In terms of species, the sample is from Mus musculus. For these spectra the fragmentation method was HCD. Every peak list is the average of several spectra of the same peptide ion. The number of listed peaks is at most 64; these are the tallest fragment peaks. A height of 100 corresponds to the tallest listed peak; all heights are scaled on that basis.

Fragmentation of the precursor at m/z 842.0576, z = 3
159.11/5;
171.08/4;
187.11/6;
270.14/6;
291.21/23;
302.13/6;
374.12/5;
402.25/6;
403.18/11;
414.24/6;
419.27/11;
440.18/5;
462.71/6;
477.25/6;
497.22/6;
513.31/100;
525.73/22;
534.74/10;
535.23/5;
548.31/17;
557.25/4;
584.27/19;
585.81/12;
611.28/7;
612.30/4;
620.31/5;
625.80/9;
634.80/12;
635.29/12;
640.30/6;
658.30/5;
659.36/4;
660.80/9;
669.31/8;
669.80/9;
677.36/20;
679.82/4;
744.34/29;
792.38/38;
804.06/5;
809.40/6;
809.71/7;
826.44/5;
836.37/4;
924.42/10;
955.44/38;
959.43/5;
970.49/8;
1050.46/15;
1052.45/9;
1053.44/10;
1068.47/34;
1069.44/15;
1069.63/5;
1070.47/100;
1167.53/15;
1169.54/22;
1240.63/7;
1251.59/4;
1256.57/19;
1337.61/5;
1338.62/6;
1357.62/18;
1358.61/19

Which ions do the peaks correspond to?
291.21 (y1), 419.27 (y2), 548.31 (y3), 677.36 (y4), 792.38 (y5), 955.44 (y6), 1070.47 (y7), 1169.54 (y8), 1256.57 (y9), 1357.62 (y10), 611.28 (b4), 809.40 (b6), 924.42 (b7), 1068.47 (b9), 1167.53 (b10), 402.25 (y2-NH3), 1052.45 (y7-H2O), 1053.44 (y7-NH3), 414.24 (b3-H3PO4), 513.31 (b4-H3PO4), 826.44 (b7-H3PO4), 970.49 (b9-H3PO4), 1050.46 (b9-H2O), 1337.61 (b12-H2O), 836.37 (prec-NH3+++), 159.11 (int SV-CO), 187.11 (int SV), 302.13 (int SVD), 374.12 (int DEE), 403.18 (int TSVD), 557.25 (int PTDSGV), 1338.62 (b12-H2O isotope), 1358.61 (y10 isotope)

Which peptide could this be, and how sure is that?
#1 [iTRAQ4plex]-SLS[Phospho]VPTDSGVTSVDYDEEQK[iTRAQ4plex] - high, 90%
#2 [iTRAQ4plex]-S[Phospho]LSVPTDSGVTSVDYDEEQK[iTRAQ4plex] - very low, 10%
The site of the modification is ambiguous.